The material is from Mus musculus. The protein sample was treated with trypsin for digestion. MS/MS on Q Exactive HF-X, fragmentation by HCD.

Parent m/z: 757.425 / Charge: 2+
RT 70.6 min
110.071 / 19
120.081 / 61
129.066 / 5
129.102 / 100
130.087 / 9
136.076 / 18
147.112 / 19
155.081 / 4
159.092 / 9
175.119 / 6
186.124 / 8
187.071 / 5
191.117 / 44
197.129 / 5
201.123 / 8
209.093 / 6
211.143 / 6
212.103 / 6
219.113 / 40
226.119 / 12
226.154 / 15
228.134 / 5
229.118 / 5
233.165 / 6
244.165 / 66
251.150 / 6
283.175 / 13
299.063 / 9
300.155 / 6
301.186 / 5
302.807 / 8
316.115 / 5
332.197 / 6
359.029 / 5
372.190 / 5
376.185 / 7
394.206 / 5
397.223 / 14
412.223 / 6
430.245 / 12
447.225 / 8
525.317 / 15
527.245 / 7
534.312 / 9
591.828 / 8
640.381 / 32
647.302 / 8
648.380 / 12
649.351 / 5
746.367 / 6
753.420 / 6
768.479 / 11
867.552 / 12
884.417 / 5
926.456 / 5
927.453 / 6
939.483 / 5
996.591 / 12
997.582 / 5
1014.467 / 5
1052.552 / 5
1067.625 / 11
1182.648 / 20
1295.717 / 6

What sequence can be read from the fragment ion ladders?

The 2+ precursor at m/z 757.425 corresponds to a neutral mass of 1512.835 Da.

Series: y; read from: C-terminus; start: water plus a proton (19.018):
y1 147.112: +128.094 = K
y2 244.165: +97.053 = P
y3 430.245: +186.080 = W
y5 640.381: +210.136 = a gap (could be L/I + P, in either order)
y6 768.479: +128.098 = K
y7 867.552: +99.073 = V
y8 996.591: +129.039 = E
y9 1067.625: +71.034 = A
y10 1182.648: +115.023 = D
y11 1295.717: +113.069 = L/I
Subtract the last y ion from the whole peptide (MH+): 218.13 = a gap, left open

Reading from the N-terminal end, the b series starts at a proton (1.007):
b2 219.113: +218.106 = a gap (could be A + F, in either order)
b3 332.197: +113.084 = L/I
b4 447.225: +115.028 = D
b6 647.302: +200.077 = a gap (could be A + E, or C + P, in either order)
b7 746.367: +99.065 = V

That gives (218.106 Da)LDAEVK(210.136 Da)WPK; these steps do not settle the rest. L stands for leucine or isoleucine, which have the same mass.

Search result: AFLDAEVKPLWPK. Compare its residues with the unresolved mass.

The gap of 218.106 is AF, calculated 218.106.
The gap of 210.136 is PL, calculated 210.137.
Total: 1512.834 Da calculated, 1512.835 Da from the precursor.

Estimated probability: 99%
Fragment ions: {"120.081": "imm(F)", "129.102": "y1-H2O", "130.087": "y1-NH3", "147.112": "y1", "159.092": "imm(W)", "187.071": "internal DA", "191.117": "a2", "201.123": "internal LD-CO", "211.143": "internal PL", "219.113": "b2", "226.154": "y2-H2O", "229.118": "internal LD", "244.165": "y2", "300.155": "internal LDA", "316.115": "internal DAE", "332.197": "b3", "376.185": "internal FLD", "397.223": "internal PLW", "430.245": "y3", "447.225": "b4", "525.317": "y9-H2O++", "534.312": "y9++", "591.828": "y10++", "640.381": "y5", "647.302": "b6", "648.380": "y11++", "746.367": "b7", "768.479": "y6", "867.552": "y7", "996.591": "y8", "1067.625": "y9", "1182.648": "y10", "1295.717": "y11"}